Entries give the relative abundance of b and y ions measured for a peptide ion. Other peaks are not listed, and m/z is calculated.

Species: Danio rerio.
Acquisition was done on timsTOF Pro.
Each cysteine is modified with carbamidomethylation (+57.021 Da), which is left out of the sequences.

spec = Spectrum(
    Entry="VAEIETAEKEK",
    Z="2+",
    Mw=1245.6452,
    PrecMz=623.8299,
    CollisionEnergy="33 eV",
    mz_values=[1147.584, 1076.547, 947.504, 843.409, 834.420, 705.378, 643.330, 604.330, 542.282, 533.293, 413.239, 404.250, 300.155, 276.155],
    intensity_values=[24, 43, 14, 25, 100, 20, 9, 54, 19, 45, 54, 69, 48, 21],
    assignment=["y10", "y9", "y8", "b8", "y7", "y6", "b6", "y5", "b5", "y4", "b4", "y3", "b3", "y2"]
)

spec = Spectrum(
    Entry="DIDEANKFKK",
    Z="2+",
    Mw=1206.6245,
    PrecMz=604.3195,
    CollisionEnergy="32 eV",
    mz_values=[1061.526, 979.521, 933.431, 864.494, 735.451, 664.414, 550.371, 544.225, 473.188, 422.276, 344.145, 229.118],
    intensity_values=[10, 64, 24, 23, 31, 29, 60, 100, 54, 87, 10, 83],
    assignment=["b9", "y8", "b8", "y7", "y6", "y5", "y4", "b5", "b4", "y3", "b3", "b2"]
)

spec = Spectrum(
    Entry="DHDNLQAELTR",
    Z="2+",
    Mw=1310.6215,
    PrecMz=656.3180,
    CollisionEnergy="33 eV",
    mz_values=[1059.543, 944.516, 830.473, 794.343, 723.306, 717.389, 595.247, 589.330, 518.293, 482.163, 389.251, 368.120, 276.167, 253.093],
    intensity_values=[16, 13, 31, 42, 63, 76, 67, 100, 46, 48, 93, 33, 64, 93],
    assignment=["y9", "y8", "y7", "b7", "b6", "y6", "b5", "y5", "y4", "b4", "y3", "b3", "y2", "b2"]
)

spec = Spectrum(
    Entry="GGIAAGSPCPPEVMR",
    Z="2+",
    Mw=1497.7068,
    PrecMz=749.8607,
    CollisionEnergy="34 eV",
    mz_values=[1271.587, 1200.550, 1193.562, 1129.513, 1094.494, 1072.491, 985.459, 888.407, 771.345, 728.376, 631.323, 611.315, 534.270, 514.262, 427.230, 405.228, 370.208, 306.159, 299.171, 228.134],
    intensity_values=[43, 17, 8, 43, 9, 35, 100, 30, 19, 55, 63, 16, 57, 36, 21, 17, 29, 18, 52, 16],
    assignment=["y12", "y11", "b13", "y10", "b12", "y9", "y8", "y7", "b9", "y6", "y5", "b8", "y4", "b7", "b6", "y3", "b5", "y2", "b4", "b3"]
)

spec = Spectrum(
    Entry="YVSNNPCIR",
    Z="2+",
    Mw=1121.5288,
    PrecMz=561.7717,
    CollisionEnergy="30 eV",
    mz_values=[959.473, 860.404, 773.372, 659.329, 545.286, 448.234, 350.171, 288.203],
    intensity_values=[8, 100, 34, 18, 29, 18, 34, 25],
    assignment=["y8", "y7", "y6", "y5", "y4", "y3", "b3", "y2"]
)

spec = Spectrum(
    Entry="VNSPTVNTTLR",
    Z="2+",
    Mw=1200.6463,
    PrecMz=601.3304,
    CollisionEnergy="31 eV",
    mz_values=[1102.585, 988.542, 901.510, 804.457, 703.410, 604.341, 490.298, 389.251, 301.151],
    intensity_values=[10, 24, 69, 44, 100, 67, 20, 11, 36],
    assignment=["y10", "y9", "y8", "y7", "y6", "y5", "y4", "y3", "b3"]
)

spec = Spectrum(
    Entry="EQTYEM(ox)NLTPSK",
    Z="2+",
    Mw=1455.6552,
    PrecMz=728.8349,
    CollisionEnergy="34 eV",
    mz_values=[1199.561, 1126.472, 1098.514, 1025.424, 935.450, 806.408, 798.297, 659.372, 651.262, 432.245, 359.156, 331.198, 258.108, 234.145],
    intensity_values=[6, 36, 34, 23, 16, 16, 21, 31, 43, 34, 34, 100, 5, 22],
    assignment=["y10", "b9", "y9", "b8", "y8", "y7", "b6", "y6", "b5", "y4", "b3", "y3", "b2", "y2"]
)

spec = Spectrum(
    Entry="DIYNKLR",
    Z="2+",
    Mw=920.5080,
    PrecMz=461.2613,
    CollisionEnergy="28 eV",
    mz_values=[806.488, 747.404, 693.404, 634.320, 530.341, 416.298, 392.182, 288.203, 229.118],
    intensity_values=[2, 5, 100, 5, 78, 21, 1, 6, 1],
    assignment=["y6", "b6", "y5", "b5", "y4", "y3", "b3", "y2", "b2"]
)

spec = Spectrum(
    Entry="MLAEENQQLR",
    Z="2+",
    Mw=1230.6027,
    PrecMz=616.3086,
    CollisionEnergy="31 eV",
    mz_values=[1100.569, 987.485, 916.448, 787.406, 658.363, 574.254, 544.320, 445.212, 416.262, 316.169, 288.203, 245.132],
    intensity_values=[33, 75, 88, 67, 93, 34, 90, 59, 32, 70, 100, 59],
    assignment=["y9", "y8", "y7", "y6", "y5", "b5", "y4", "b4", "y3", "b3", "y2", "b2"]
)

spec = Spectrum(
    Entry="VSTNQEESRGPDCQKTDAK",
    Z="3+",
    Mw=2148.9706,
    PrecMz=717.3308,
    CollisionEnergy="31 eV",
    mz_values=[1031.475, 1025.958, 982.442, 966.921, 931.919, 874.897, 858.884, 810.868, 434.225],
    intensity_values=[18, 90, 74, 100, 56, 98, 60, 86, 30],
    assignment=["b9", "y18^2+", "y17^2+", "b17^2+", "y16^2+", "y15^2+", "b15^2+", "y14^2+", "y4"]
)

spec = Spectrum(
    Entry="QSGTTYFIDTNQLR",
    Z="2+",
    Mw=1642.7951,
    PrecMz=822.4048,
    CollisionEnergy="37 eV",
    mz_values=[1428.712, 1270.643, 1228.548, 1169.595, 1006.532, 898.430, 859.463, 785.346, 746.379, 638.278, 631.352, 530.305, 475.215, 416.262, 374.167, 288.203, 273.119, 216.098],
    intensity_values=[34, 34, 42, 38, 38, 49, 44, 64, 55, 27, 100, 44, 28, 34, 43, 70, 43, 47],
    assignment=["y12", "y10", "b11", "y9", "y8", "b8", "y7", "b7", "y6", "b6", "y5", "y4", "b5", "y3", "b4", "y2", "b3", "b2"]
)

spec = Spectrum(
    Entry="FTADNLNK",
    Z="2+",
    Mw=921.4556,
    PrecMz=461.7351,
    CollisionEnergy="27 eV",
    mz_values=[776.357, 775.394, 674.347, 603.310, 488.283, 374.240, 261.156, 249.123],
    intensity_values=[20, 22, 100, 53, 22, 43, 15, 30],
    assignment=["b7", "y7", "y6", "y5", "y4", "y3", "y2", "b2"]
)